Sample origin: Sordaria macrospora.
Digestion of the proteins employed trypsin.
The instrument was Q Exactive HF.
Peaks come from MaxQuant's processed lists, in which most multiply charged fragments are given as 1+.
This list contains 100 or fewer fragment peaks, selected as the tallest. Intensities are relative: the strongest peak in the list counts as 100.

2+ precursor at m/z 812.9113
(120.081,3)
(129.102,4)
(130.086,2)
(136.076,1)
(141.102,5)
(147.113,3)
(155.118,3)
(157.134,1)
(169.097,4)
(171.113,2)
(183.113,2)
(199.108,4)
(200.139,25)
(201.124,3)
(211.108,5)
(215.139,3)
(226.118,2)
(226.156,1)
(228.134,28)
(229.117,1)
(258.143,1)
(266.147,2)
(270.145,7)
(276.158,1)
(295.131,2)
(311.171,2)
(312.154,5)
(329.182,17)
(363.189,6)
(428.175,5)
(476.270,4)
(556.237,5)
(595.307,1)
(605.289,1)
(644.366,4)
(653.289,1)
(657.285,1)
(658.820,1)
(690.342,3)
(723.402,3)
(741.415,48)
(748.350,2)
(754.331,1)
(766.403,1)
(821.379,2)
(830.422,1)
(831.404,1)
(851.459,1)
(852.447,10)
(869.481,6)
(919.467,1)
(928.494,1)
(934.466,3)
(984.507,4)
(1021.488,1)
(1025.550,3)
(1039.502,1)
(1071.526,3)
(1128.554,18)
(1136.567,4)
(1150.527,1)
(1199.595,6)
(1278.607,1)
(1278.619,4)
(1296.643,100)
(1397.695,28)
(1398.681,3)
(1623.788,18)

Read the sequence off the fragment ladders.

With m/z 812.9113 and charge 2+, the precursor has a neutral mass of 1623.808 Da.

y series (read from the C-terminus; start 19.018, water plus a proton):
y1 147.113: +128.095 = K
y2 276.158: +129.045 = E
y3 363.189: +87.031 = S
y4 476.270: +113.081 = L/I
y6 644.366: +168.096 = perhaps A + P (order unknown)
y7 741.415: +97.049 = P
y8 869.481: +128.066 = Q
y9 984.507: +115.026 = D
y10 1071.526: +87.019 = S
y11 1128.554: +57.028 = G
y12 1199.595: +71.041 = A
y13 1296.643: +97.048 = P
y14 1397.695: +101.052 = T
MH+ - last y ion: 227.12 = perhaps A + R, or L/I + N, or Q + V (order unknown)

b series | from N-terminus | start H+ (1.007):
b2 228.134: +227.127 = perhaps A + R, or L/I + N, or Q + V (order unknown)
b3 329.182: +101.048 = T

That gives <227.127>TPAGSDQP<168.096>LSEK; these steps do not settle the rest. L = Leu or Ile.

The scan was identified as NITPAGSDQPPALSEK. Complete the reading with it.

227.127 Da is NI, whose residues add up to 227.127.
168.096 Da is PA, whose residues add up to 168.090.
The peptide's calculated mass is 1623.810 Da.

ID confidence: high
Peak identities: 147.113 is y1, 276.158 is y2, 363.189 is y3, 476.270 is y4, 644.366 is y6, 741.415 is y7, 869.481 is y8, 984.507 is y9, 1071.526 is y10, 1128.554 is y11, 1199.595 is y12, 1296.643 is y13, 1397.695 is y14, 228.134 is b2, 329.182 is b3, 129.102 is y1-H2O, 130.086 is y1-NH3, 258.143 is y2-H2O, 723.402 is y7-H2O, 851.459 is y8-H2O, 852.447 is y8-NH3, 1278.619 is y13-H2O, 690.342 is y14-H2O++, 211.108 is b2-NH3, 311.171 is b3-H2O, 312.154 is b3-NH3, 200.139 is a2, 141.102 is internal PA-CO, 169.097 is internal PA, 171.113 is internal TP-CO, 183.113 is internal LS-H2O, 199.108 is internal TP, 201.124 is internal LS, 215.139 is internal IT, 226.118 is internal QP, 270.145 is internal TPA, 428.175 is internal SDQP, 556.237 is internal PAGSDQ, 595.307 is internal PPALSE